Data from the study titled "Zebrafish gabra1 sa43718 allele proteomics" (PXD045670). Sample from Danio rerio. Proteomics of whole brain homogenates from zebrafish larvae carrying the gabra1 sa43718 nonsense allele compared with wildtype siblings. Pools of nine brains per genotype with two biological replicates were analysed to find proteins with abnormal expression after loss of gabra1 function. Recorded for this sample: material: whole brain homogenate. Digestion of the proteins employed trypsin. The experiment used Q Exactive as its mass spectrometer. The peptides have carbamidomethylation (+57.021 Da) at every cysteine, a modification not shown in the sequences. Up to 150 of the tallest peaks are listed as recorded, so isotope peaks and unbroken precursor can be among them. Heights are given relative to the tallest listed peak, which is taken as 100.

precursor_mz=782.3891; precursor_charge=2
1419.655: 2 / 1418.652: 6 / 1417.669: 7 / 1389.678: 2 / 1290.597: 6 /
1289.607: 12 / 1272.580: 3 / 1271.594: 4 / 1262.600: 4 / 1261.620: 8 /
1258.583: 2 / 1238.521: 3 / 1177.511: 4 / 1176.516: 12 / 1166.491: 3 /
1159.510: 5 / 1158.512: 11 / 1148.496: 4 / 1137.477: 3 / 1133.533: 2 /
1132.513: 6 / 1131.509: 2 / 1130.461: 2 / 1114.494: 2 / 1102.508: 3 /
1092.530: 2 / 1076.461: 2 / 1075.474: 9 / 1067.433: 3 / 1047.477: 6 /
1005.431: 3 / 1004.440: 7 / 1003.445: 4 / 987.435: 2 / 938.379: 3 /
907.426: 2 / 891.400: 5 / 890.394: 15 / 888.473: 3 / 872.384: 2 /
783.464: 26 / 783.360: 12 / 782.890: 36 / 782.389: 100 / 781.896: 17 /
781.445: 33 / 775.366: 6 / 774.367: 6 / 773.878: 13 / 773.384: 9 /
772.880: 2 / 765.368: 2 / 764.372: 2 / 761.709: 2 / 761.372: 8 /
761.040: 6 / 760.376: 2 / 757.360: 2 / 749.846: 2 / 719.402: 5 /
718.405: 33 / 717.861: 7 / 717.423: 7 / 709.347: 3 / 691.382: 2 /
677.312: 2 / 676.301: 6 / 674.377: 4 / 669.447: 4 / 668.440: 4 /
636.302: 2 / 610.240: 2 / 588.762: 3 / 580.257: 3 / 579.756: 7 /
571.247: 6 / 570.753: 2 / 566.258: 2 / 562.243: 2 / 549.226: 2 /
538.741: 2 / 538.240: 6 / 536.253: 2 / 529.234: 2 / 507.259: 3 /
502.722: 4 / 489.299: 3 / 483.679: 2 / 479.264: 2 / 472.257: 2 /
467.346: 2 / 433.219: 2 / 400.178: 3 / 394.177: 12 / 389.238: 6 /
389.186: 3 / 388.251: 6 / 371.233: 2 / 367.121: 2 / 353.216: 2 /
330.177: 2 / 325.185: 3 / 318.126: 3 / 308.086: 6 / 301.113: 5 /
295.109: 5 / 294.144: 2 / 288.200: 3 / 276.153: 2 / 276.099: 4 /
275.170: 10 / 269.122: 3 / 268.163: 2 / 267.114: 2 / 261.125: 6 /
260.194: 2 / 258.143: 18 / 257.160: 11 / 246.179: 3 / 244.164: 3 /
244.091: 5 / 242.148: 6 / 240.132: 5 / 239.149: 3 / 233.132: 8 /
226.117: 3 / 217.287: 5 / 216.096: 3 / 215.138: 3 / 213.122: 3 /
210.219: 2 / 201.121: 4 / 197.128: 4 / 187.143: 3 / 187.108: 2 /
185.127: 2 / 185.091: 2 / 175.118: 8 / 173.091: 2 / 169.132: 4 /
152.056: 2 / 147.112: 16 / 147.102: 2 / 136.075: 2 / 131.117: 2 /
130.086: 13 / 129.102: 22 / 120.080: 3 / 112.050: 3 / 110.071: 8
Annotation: 147.112 [y1 +K], 275.170 [y2 +Q], 388.251 [y3 +L], 489.299 [y4 +T], 674.377 [y6 +NA], 888.473 [y8 +VD], 717.861 [y12 2+], 433.219 [b3 +EFR], 676.301 [b5 +QD], 775.366 [b6 +V], 890.394 [b7 +D], 1004.440 [b8 +N], 502.722 [b8 2+], 1075.474 [b9 +A], 538.240 [b9 2+], 1176.516 [b10 +T], 588.762 [b10 2+], 1289.607 [b11 +L], 1417.669 [b12 +Q], 709.347 [b12 2+], 129.102 [y1-H2O], 130.086 [y1-NH3], 257.160 [y2-H2O], 258.143 [y2-NH3], 371.233 [y3-NH3], 757.360 [b6-H2O], 872.384 [b7-H2O], 529.234 [b9-H2O 2+], 1158.512 [b10-H2O], 579.756 [b10-H2O 2+], 1271.594 [b11-H2O], 1272.580 [b11-NH3], 636.302 [b11-H2O 2+], 1047.477 [a9], 773.384 [precursor-H2O 2+], 773.878 [precursor-NH3 2+], 782.389 [precursor 2+], 173.091 [int. AT], 187.143 [int. TL-CO], 197.128 [int. TL-H2O], 215.138 [int. TL], 216.096 [int. QD-CO], 242.148 [int. LQ], 244.091 [int. QD], 301.113 [int. DNA], 400.178 [int. VDNA], 120.080 [immonium F], 538.741 [b9 2+ 13C], 580.257 [b10-H2O 2+ 13C], 782.890 [precursor 2+ 13C], 891.400 [b7 13C], 1159.510 [b10-H2O 13C], 1177.511 [b10 13C]
Sequence: EFRQDVDNATLQK, 99%
PTMs: none
Cleavages seen: 10 of 12
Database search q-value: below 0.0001
Neutral mass: 1562.764 Da